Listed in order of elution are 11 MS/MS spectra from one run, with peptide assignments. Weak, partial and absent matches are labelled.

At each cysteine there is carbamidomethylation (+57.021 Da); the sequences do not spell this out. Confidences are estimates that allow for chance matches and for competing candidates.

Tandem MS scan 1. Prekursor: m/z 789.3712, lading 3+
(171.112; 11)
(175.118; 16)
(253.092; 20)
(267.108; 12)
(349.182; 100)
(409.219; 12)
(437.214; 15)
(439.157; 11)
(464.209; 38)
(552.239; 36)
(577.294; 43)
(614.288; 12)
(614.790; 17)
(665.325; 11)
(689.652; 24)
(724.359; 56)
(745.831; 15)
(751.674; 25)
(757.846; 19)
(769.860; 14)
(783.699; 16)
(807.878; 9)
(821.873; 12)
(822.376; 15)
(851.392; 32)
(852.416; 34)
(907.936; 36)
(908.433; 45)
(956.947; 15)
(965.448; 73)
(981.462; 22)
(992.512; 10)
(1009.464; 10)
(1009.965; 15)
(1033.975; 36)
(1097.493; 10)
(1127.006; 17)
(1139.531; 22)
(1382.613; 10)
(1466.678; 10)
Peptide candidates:
- LGEHDIYRNEGTEQFIDSSR	99%
Ion assignments:
175.118 → y1
349.182 → y3
464.209 → y4
577.294 → y5
724.359 → y6
852.416 → y7
981.462 → y8
1139.531 → y10
1382.613 → y12
769.860 → y13^2
851.392 → y14^2
907.936 → y15^2
965.448 → y16^2
1033.975 → y17^2
689.652 → y17^3
1127.006 → y19^2
751.674 → y19^3
171.112 → b2
437.214 → b4
552.239 → b5
665.325 → b6
614.288 → b10^2
757.846 → b13^2
821.873 → b14^2
1009.464 → b17^2
409.219 → a4
783.699 → prec-NH3^3
253.092 → internal HD
267.108 → internal EH
439.157 → internal GEHD
614.790 → b10^2 13C
822.376 → b14^2 13C
908.433 → y15^2 13C
1009.965 → b17^2 13C

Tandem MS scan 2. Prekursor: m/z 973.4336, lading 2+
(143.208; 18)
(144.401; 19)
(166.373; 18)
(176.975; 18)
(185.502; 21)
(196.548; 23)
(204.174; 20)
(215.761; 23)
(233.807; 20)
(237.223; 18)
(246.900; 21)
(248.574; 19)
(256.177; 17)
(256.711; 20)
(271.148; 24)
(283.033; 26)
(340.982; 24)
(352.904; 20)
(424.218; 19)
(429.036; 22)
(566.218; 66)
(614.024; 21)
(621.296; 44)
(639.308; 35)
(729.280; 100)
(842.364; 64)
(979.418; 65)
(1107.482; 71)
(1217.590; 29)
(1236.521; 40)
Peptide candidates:
- [Gln->pyro-Glu]-QLAQNTAEGAHIYACCR	99%
Ion assignments:
566.218 → y4
729.280 → y5
842.364 → y6
979.418 → y7
1107.482 → y9
1236.521 → y10
424.218 → b4
639.308 → b6
1217.590 → b12
621.296 → b6-H2O

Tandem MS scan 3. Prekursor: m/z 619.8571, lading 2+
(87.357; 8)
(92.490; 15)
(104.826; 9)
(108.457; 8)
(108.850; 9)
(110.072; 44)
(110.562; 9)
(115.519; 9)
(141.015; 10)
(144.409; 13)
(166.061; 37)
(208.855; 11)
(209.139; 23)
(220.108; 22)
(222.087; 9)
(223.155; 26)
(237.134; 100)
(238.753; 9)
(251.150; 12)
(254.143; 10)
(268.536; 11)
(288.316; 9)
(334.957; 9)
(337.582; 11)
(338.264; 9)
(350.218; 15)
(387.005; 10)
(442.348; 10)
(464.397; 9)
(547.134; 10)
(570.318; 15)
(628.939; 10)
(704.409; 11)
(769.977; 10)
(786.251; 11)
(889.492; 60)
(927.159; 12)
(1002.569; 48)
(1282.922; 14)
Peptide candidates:
- VHIGQVIMSVR	90%
Ion assignments:
704.409 → y6
889.492 → y8
1002.569 → y9
570.318 → y10^2
237.134 → b2
350.218 → b3
209.139 → a2
223.155 → internal HI-CO
251.150 → internal HI
110.072 → H immonium

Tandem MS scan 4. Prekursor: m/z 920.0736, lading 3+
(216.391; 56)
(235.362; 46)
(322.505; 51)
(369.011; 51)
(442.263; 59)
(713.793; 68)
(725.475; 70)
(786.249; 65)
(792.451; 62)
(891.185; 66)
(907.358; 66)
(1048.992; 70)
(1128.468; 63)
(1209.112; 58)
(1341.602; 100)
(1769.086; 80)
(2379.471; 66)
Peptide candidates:
- KCDEM[Oxidation]GGIPYHINVVNYMNECAK	60%
Ion assignments:
1128.468 → y9
1341.602 → y11
907.358 → b8

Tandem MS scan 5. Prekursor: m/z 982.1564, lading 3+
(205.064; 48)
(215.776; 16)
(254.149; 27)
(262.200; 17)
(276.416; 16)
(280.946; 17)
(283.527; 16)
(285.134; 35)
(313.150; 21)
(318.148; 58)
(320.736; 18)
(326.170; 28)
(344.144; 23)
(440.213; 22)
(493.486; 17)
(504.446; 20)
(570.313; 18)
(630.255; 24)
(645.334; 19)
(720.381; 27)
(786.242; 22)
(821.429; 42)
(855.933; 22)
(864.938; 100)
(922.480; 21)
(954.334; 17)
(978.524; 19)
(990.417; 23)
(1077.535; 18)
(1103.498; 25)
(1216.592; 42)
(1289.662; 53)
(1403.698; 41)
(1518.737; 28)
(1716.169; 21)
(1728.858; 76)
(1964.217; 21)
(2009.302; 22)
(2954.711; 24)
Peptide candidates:
- M[Oxidation]GLSNQDEVLLPLDNPSGNITGTVCRK	90%
Ion assignments:
720.381 → y6
821.429 → y7
1289.662 → y12
645.334 → y12^2
1403.698 → y13
1518.737 → y14
1728.858 → y16
864.938 → y16^2
205.064 → b2
318.148 → b3
990.417 → b9
1103.498 → b10
1216.592 → b11
855.933 → y16-H2O^2
254.149 → b3-CH4SO
630.255 → b6-NH3
326.170 → internal PLD
344.144 → internal DEV
440.213 → internal PLDN

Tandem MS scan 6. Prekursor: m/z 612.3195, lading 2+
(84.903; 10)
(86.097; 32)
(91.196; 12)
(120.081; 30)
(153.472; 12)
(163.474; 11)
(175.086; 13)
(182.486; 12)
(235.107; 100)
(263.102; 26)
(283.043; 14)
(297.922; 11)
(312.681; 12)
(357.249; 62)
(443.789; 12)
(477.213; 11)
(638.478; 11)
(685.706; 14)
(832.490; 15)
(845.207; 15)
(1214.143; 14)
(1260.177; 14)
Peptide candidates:
- DFEFSQLPLK	90%
Ion assignments:
357.249 → y3
832.490 → y7
263.102 → b2
235.107 → a2
86.097 → L/I immonium
120.081 → F immonium

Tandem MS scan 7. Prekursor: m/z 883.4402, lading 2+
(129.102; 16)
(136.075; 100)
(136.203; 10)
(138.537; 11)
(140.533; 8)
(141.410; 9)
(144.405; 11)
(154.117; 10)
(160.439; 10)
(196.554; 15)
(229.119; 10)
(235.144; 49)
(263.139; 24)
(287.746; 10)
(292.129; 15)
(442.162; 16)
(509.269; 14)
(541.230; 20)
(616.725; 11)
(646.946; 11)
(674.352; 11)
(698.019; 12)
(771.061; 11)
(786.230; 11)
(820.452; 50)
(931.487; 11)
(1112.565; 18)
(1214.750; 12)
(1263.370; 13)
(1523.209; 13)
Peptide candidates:
- VYYDIYEPTLSQFK	90%
Ion assignments:
509.269 → y4
820.452 → y7
1112.565 → y9
263.139 → b2
541.230 → b4
129.102 → y1-H2O
931.487 → y8-H2O
235.144 → a2
229.119 → internal DI
442.162 → internal YYD
674.352 → internal PTLSQF
136.075 → Y immonium

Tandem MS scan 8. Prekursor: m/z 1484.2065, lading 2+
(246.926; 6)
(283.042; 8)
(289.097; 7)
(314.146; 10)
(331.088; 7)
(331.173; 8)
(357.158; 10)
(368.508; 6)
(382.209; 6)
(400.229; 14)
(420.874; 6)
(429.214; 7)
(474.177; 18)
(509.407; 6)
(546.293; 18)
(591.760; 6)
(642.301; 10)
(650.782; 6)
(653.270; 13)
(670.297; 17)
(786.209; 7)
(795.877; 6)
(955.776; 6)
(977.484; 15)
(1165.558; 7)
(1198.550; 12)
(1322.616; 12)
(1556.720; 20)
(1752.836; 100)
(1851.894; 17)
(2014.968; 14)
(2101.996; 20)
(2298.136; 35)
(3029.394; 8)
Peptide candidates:
- ANQCPVPVSYVPVSFSGNSPTMTFPQR	90%
Ion assignments:
400.229 → y3
977.484 → y8
1322.616 → y12
1556.720 → y14
1752.836 → y16
1851.894 → y17
2014.968 → y18
2101.996 → y19
2298.136 → y21
314.146 → b3
474.177 → b4
670.297 → b6
653.270 → b6-NH3
1198.550 → b11-NH3
642.301 → a6
289.097 → internal QC
357.158 → internal CPV
546.293 → internal PVSYV

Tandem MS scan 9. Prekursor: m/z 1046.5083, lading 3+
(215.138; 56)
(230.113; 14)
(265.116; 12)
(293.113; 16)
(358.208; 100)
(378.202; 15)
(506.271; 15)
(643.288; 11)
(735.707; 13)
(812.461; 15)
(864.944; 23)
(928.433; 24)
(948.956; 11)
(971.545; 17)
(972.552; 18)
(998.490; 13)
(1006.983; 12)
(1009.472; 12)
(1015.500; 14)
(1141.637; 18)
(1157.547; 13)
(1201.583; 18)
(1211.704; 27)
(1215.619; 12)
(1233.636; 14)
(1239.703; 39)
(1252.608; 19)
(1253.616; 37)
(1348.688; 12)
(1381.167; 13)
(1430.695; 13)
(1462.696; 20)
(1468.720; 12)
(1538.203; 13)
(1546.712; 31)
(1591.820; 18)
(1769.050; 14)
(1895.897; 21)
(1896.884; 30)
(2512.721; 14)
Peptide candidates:
- TLYETQCLVLDRVPEVDEIEM[Oxidation]VMPNK	50%
- TLYETQCLVLDRVPEVDEIEMVM[Oxidation]PNK	35%
Ion assignments (best match):
358.208 → y3
1546.712 → y13
1015.500 → y17^2
1201.583 → y20^2
215.138 → b2
378.202 → b3
1009.472 → b8
1591.820 → b13
1157.547 → y10-CH4SO
1006.983 → y17-NH3^2
Likely co-fragmented peptide: ARLTEQILNTVPGITCNPVQGAMYSFPR/3 at m/z 1045.20, with y4 506.271, b7 812.461, y8 928.433, b11 1239.703, y11 1252.608

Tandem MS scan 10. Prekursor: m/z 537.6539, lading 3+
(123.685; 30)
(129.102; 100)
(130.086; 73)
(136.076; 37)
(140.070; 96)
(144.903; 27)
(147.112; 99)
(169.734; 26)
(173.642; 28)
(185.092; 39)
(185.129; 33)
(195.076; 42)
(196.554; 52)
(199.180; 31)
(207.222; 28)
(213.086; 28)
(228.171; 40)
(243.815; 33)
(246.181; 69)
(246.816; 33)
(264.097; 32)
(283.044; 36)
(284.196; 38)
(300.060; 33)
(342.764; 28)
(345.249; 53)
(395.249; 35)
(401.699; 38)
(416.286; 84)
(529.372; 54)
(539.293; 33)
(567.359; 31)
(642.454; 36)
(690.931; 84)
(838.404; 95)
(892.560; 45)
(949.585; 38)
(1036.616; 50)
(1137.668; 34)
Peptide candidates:
- ETSGPLRDLLLAVVK	99%
Ion assignments:
147.112 → y1
246.181 → y2
345.249 → y3
416.286 → y4
529.372 → y5
642.454 → y6
690.931 → y13^2
129.102 → y1-H2O
130.086 → y1-NH3
228.171 → y2-H2O
213.086 → b2-H2O
838.404 → b8-H2O
284.196 → internal LAV

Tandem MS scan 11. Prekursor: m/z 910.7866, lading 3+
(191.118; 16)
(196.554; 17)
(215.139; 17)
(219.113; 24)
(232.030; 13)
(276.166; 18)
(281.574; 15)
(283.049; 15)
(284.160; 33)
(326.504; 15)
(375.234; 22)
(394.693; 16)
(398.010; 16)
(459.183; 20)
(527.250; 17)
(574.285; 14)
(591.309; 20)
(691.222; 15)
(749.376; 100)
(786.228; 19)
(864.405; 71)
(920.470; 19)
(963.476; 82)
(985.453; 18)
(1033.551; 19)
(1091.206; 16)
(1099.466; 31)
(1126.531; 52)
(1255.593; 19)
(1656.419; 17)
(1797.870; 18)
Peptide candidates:
- TLSLNEVYLIDSGAQYVDGTTDVTR	90%
Ion assignments:
276.166 → y2
375.234 → y3
591.309 → y5
749.376 → y7
864.405 → y8
963.476 → y9
1126.531 → y10
215.139 → b2
920.470 → b8
1033.551 → b9
574.285 → y5-NH3
284.160 → b3-H2O

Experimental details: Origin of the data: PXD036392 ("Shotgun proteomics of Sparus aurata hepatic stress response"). Species: Sparus aurata. Recorded for this sample: material: liver; trial: net handling; time: 45 days. Digestion: trypsin. The measurements were made on Q Exactive.